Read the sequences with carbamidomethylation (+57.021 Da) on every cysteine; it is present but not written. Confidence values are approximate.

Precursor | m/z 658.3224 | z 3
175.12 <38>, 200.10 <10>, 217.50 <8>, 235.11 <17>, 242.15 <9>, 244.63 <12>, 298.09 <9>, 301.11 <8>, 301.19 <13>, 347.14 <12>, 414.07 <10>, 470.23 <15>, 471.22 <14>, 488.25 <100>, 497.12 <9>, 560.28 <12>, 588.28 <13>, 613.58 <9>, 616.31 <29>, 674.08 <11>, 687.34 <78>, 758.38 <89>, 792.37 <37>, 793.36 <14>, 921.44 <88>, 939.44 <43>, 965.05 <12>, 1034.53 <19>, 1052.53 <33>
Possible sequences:
1. AGAM(ox)IGAFGFLYAAQPTDR (confident, 99%)
Mods: oxidation on M4
Elemental formula: C89H133N23O26S
Precursor mass error: -3.0 ppm
Backbone bonds with an ion: 11 of 18
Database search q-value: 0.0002
Neutral mass: 1971.945 Da
Order not shown by the fragments: A1-A3, I5-A7, F8-G9, P16-D18
Marked peaks: {"488.25": "y4", "758.38": "y7", "921.44": "y8", "687.34": "y6", "939.44": "b10", "175.12": "y1", "792.37": "b9", "1052.53": "b11", "616.31": "y5", "1034.53": "y9", "235.11": "internal-YA", "470.23": "y4-H2O", "471.22": "y4-NH3", "588.28": "b7", "244.63": "y4²⁺", "347.14": "b4", "200.10": "b3", "242.15": "internal-IGA"}

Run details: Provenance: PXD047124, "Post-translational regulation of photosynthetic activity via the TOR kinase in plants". The specimen is from Nicotiana benthamiana. Experimental condition: material: leaf; treatment: biotin labelling; extract: streptavidin enrichment of biotinylated proteins. Digest: trypsin. MS2 spectra: HCD, acquired on Q Exactive.